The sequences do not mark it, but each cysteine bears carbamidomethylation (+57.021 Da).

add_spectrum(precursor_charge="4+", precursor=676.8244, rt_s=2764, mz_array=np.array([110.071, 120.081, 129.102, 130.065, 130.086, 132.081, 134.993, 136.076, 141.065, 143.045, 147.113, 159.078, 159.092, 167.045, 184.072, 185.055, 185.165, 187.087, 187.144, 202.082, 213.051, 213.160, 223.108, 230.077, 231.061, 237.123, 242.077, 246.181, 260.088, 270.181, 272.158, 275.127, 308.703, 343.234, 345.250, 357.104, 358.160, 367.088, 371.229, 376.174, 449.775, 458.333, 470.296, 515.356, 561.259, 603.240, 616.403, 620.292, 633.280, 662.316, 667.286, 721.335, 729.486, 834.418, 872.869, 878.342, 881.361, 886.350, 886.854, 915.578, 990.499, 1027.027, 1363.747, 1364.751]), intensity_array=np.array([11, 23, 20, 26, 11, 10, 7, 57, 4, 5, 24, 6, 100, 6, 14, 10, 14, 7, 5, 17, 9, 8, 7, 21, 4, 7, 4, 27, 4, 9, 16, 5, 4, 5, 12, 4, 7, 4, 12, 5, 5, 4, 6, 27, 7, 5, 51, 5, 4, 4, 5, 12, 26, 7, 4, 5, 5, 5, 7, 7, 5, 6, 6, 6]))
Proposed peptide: NDDGSYGAWTHHPTSYWLTGLVVK
ID confidence: very likely, 90%
Modifications: none
Elemental formula: C124H174N32O37
Theoretical neutral mass: 2703.2718 Da
Precursor error: -1.2 ppm
Bonds covered: 9 of 23
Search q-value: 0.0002
Protein match: Complement C4 (LOC106573398, A0ABM3EVL7)
Protein positions: 1050-1073
Residues whose order the peaks leave open: N1-D2, D3-Y6, G7-W17
Peak assignments:
147.113,y1
246.181,y2
345.250,y3
458.333,y4
515.356,y5
616.403,y6
308.703,y6++
729.486,y7
1027.027,y18++
230.077,b2
129.102,y1-H2O
130.086,y1-NH3
449.775,y8-NH3++
213.051,b2-NH3
886.350,b16-H2O++
886.854,b16-NH3++
202.082,a2
141.065,int(TG-H2O)
159.078,int(TG)
185.165,int(LV-CO)
213.160,int(LV)
231.061,int(DD)
242.077,int(DGS-H2O)
260.088,int(DGS)
270.181,int(GLV)
272.158,int(LTG)
275.127,int(HH)
358.160,int(THH-H2O)
371.229,int(TGLV)
376.174,int(THH)
110.071,immonium H
136.076,immonium Y
159.092,immonium W

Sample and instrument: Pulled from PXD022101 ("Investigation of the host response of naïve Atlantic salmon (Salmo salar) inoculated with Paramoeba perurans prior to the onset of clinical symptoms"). The analysed material came from Salmo salar. The sample: material: blood serum. The peptides result from digestion with trypsin. Data were collected with HCD fragmentation on Q Exactive.